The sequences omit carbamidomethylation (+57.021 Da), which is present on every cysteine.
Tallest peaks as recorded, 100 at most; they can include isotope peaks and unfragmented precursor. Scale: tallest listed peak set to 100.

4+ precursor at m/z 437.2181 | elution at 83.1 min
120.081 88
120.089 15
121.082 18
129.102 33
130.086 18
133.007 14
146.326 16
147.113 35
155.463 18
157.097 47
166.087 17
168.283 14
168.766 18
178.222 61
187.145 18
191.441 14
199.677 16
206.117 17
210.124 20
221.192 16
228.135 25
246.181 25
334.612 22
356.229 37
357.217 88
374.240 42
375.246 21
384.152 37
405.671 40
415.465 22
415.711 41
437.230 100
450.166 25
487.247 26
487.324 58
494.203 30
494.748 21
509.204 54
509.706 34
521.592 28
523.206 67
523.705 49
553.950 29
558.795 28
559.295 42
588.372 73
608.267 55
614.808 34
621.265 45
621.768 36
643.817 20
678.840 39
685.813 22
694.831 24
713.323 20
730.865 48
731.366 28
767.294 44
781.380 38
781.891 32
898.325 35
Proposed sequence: SPTSQEVMFLTIQVK, carrying a calcium ion in place of two protons (+37.947 Da) at an undetermined site
Confidence: probable
Other candidates: n/a
Organism: Bos taurus
Peak assignments:
y1 147.113
y2 246.181
y3 374.240
y4 487.324
y5 588.372
y12++ 730.865
y13++ 781.380
b7 767.294
b8 898.325
y1-H2O 129.102
y1-NH3 130.086
y3-H2O 356.229
y3-NH3 357.217
y10-NH3++ 614.808
a2 157.097
Imm-F 120.081
y3 isotope 375.246
y12++ isotope 731.366

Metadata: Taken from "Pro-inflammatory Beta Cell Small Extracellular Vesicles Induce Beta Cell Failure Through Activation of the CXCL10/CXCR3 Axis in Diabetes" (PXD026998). In terms of species, the sample is from Mus musculus. The sample: strain: MIN6; material: small extracellular vesicles from beta cells. Proteins were proteolysed with trypsin. The fragmentation method was HCD, and the measurements were made on Orbitrap Fusion Lumos.